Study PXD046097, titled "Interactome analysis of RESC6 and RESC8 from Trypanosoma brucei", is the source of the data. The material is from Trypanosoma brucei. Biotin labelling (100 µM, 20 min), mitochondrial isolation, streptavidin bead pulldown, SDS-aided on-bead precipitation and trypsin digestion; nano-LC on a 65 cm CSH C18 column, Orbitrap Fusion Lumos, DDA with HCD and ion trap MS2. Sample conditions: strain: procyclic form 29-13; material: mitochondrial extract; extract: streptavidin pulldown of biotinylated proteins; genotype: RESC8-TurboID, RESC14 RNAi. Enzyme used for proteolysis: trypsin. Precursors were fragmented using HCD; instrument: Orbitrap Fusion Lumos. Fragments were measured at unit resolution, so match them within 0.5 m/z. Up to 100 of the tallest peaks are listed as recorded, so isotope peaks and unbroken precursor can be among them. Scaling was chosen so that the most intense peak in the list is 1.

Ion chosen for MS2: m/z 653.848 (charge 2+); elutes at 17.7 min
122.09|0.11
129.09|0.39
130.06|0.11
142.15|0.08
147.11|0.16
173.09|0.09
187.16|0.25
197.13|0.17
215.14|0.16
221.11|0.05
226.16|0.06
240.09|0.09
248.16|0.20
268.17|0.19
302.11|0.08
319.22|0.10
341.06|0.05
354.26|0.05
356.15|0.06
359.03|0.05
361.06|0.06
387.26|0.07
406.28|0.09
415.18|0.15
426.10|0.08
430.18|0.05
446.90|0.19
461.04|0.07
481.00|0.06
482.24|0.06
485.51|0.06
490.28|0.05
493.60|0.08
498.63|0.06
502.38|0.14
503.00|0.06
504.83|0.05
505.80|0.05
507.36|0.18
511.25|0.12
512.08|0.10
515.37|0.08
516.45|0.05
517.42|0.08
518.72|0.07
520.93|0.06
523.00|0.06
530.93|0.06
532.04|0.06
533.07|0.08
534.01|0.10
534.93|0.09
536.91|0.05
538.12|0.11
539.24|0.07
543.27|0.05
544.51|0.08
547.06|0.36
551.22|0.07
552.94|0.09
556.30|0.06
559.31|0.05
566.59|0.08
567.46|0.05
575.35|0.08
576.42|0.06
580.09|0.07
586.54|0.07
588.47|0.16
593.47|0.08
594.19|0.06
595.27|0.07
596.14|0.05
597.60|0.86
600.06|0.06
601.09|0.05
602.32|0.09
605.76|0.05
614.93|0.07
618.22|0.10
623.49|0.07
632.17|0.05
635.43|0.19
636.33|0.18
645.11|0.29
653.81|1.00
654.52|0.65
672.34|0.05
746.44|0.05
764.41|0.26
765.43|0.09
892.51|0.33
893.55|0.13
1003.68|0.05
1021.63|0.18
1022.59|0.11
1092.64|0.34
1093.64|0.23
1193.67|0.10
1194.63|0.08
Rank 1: ITAEKEQTSATK
Match confidence: high, 99%
Alternatives: none found
Mods: none
Chemical formula: C54H95N15O22
Monoisotopic mass: 1305.6776 Da
From protein: Uncharacterized protein (Tb04.2L9.800, Q581S8)
Organism: Trypanosoma brucei
Precursor neutral mass: 1305.681 Da
Fragment assignments:
- 129.09: y1-H2O+
- 147.11: y1+
- 187.16: a2+
- 197.13: b2-H2O+
- 215.14: b2+
- 248.16: y2+
- 268.17: b3-H2O+
- 319.22: y3+
- 387.26: a4+
- 406.28: y4+
- 415.18: b4+
- 446.90: y8++
- 490.28: y5-NH3+
- 507.36: y5+
- 511.25: y9++
- 515.37: a5+
- 543.27: b5+
- 547.06: y10++
- 597.60: y11++
- 635.43: y6+
- 645.11: precursor-H2O++
- 672.34: b6+
- 746.44: y7-H2O+
- 764.41: y7+
- 765.43: y7+ iso1
- 892.51: y8+
- 893.55: y8+ iso1
- 1021.63: y9+
- 1022.59: y9+ iso1
- 1092.64: y10+
- 1093.64: y10+ iso1
- 1193.67: y11+
- 1194.63: y11+ iso1